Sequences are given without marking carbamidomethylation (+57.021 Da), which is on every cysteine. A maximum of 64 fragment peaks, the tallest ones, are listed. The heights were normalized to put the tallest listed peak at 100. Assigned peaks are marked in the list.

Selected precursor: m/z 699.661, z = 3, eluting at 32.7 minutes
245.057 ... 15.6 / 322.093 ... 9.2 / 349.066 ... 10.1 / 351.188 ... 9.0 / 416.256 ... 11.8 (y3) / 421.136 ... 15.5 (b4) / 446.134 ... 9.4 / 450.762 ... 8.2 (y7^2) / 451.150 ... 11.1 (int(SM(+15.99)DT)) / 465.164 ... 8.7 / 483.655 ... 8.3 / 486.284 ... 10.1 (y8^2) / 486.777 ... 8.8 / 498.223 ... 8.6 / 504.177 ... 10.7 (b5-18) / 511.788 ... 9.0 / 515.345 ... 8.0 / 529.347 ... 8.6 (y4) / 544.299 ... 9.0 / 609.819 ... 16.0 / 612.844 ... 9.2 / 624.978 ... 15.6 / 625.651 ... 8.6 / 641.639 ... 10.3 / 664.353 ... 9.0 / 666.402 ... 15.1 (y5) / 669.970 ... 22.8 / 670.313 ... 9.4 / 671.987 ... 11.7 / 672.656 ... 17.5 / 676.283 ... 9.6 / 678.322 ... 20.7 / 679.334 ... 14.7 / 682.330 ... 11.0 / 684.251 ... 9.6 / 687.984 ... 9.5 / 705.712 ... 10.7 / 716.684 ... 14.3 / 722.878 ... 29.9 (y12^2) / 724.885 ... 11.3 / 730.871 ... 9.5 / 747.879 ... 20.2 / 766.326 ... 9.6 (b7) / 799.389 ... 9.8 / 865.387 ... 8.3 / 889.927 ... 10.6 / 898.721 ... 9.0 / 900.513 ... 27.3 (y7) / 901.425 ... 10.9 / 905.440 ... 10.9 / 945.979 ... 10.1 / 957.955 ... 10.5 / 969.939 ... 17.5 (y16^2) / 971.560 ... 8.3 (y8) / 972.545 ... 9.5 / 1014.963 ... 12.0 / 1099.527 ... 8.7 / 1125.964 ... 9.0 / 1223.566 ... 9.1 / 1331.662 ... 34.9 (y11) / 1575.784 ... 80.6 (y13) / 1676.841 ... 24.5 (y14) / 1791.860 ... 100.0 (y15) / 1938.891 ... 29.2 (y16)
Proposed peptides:
1. ASM(+15.99)DTMINMDAPHHLQLR: 98%
PTMs: oxidation on M3
Formula: C86H141N27O28S3
Bond coverage: 11 of 17
Protein match: Cytochrome P450 CypX (CCNA_00995, A0A0H3C733)
Organism: Caulobacter vibrioides
Order not fixed by the main ion series: A1-S2, N8-D10, P12-H13, Q16-R18

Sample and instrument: The sample derives from Caulobacter vibrioides NA1000. Sample details: strain: NA1000; material: whole cells. The digesting enzyme was trypsin. The spectra were recorded on timsTOF Pro.